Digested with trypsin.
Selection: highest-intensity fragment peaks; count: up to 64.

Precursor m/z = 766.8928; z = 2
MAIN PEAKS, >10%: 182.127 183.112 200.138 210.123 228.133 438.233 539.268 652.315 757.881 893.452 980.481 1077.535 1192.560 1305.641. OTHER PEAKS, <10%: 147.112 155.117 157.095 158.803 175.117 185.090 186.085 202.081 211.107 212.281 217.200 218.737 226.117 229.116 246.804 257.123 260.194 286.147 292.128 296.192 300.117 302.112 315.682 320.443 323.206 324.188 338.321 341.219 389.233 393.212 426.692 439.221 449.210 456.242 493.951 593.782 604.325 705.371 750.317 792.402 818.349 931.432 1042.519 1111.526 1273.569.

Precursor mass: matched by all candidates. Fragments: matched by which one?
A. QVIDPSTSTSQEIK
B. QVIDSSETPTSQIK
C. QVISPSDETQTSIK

A = QVIDPSTSTSQEIK. A count of matched b and y ions gives 16 for A, 10 for B and 7 for C.

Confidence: firm
What each peak is:
147.112 y(1)
157.095 internal-PS-CO
185.090 internal-PS
200.138 a(2)
210.123 b(2)-H2O
211.107 b(2)-NH3
228.133 b(2)
229.116 internal-ID
260.194 y(2)
300.117 internal-DPS
323.206 b(3)-H2O
324.188 b(3)-NH3
341.219 b(3)
389.233 y(3)
438.233 b(4)-H2O
439.221 b(4)-NH3
456.242 b(4)
539.268 y(10) 2+
604.325 y(5)
705.371 y(6)
757.881 precursor-H2O 2+
792.402 y(7)
893.452 y(8)
980.481 y(9)
1077.535 y(10)
1192.560 y(11)
1273.569 b(12)
1305.641 y(12)